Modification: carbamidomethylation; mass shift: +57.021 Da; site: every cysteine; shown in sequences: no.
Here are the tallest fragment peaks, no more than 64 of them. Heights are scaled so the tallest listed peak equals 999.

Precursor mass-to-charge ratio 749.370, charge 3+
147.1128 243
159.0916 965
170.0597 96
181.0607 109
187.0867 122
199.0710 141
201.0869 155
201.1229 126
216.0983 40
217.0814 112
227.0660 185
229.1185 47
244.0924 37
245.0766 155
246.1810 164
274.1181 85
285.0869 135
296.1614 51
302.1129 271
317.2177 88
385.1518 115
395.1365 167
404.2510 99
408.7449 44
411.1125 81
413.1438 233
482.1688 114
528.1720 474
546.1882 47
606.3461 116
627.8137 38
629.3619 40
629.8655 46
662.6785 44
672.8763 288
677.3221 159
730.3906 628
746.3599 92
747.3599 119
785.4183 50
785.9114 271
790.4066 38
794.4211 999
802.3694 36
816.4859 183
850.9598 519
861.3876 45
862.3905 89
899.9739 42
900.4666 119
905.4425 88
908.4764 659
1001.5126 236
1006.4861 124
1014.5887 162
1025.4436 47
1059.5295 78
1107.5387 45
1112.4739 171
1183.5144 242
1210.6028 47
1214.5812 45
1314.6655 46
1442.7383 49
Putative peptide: EDWDLQDSSRPTPLTTSAVK (confidence 0.99)
Elemental formula: C96H152N26O36
Calculated monoisotopic mass: 2245.0863 Da
Bonds covered: 14 of 19
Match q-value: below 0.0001
Taxon: Bdellovibrio bacteriovorus
Precursor neutral mass: 2245.088 Da
Residues the ladder does not order: E1-D2, S9-R10, P11-T12, P13-L14
Fragment annotation: 147.1128 y1, 159.0916 imm(W), 201.1229 internal-DL-28, 216.0983 internal-QD-28, 217.0814 a2, 227.0660 b2-18, 229.1185 internal-DL, 244.0924 internal-QD, 245.0766 b2, 246.1810 y2, 274.1181 internal-DW-28, 296.1614 internal-PTP, 302.1129 internal-DW, 317.2177 y3, 404.2510 y4, 408.7449 y8^2+, 413.1438 b3-18, 528.1720 b4-18, 546.1882 b4, 606.3461 y6, 629.3619 y12^2+, 629.8655 y12^2+ 13C, 672.8763 y13^2+, 730.3906 y14^2+, 785.4183 y15-18^2+, 785.9114 y15-17^2+, 794.4211 y15^2+, 816.4859 y8, 850.9598 y16^2+, 908.4764 y17^2+, 1001.5126 y18^2+, 1014.5887 y10, 1442.7383 y14-17

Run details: The sample: organism: Bdellovibrio bacteriovorus; material: cells; extract: whole cell extract; method: Q Exactive, HCD, 120 min gradient. Protein cleavage by trypsin. The method of fragmentation was HCD.